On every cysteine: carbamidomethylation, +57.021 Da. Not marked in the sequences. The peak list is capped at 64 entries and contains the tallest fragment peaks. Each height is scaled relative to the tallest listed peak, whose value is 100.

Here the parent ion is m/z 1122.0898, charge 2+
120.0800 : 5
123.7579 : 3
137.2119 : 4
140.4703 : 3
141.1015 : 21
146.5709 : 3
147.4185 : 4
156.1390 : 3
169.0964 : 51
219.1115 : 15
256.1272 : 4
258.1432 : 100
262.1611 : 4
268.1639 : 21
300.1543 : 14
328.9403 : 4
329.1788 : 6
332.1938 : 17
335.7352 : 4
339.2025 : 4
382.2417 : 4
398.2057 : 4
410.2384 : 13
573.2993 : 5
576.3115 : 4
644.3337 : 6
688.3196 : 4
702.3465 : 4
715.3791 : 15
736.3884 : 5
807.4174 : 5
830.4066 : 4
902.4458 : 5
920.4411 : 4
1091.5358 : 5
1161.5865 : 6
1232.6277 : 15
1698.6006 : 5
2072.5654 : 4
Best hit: AFLADPSAFVAAAPVAAATTAAPAA
How sure: high, 90%
Runners-up: n/a
Elemental formula: C103H159N25O31
Mass error: +0.7 ppm
Share of listed intensity explained: 76%
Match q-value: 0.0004
Species: Homo sapiens
Observed mass: 2242.165 Da
Specificity: one end was not made by the enzyme
Order not fixed by the main ion series: A1-F2, A4-S7, A8-F9, V10-A12, P14-A21, P23-A25
Peaks accounted for: 258.1432 y3 | 329.1788 y4 | 219.1115 b2 | 332.1938 b3 | 702.3465 b7 | 920.4411 b9 | 1161.5865 b12 | 1232.6277 b13 | 902.4458 b9-H2O | 141.1015 int(AP-CO) | 169.0964 int(AP) | 256.1272 int(PSA) | 268.1639 int(APV) | 300.1543 int(LAD) | 339.2025 int(AAPV) | 410.2384 int(PVAAA) | 573.2993 int(PSAFVA) | 120.0800 imm F

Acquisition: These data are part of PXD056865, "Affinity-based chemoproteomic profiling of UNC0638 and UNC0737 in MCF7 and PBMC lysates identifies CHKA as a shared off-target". The sample material stems from Homo sapiens. Affinity-based chemoproteomics was used to find protein targets of the G9a/GLP inhibitor UNC0638 and its inactive control UNC0737. A biotinylated UNC0638 analogue on streptavidin beads enriched binders from MCF7 or PBMC lysates pre-incubated with DMSO, UNC0638 or UNC0737 as competitors. Sample conditions: strain: peripheral blood mononuclear cells; material: whole cell lysate; extract: affinity pull-down on immobilised UNC0965 (biotinylated UNC0638). Proteolysis: trypsin. The mass spectrometer was Q Exactive. Fragment m/z values are singly charged equivalents where a charge could be assigned, and as recorded otherwise.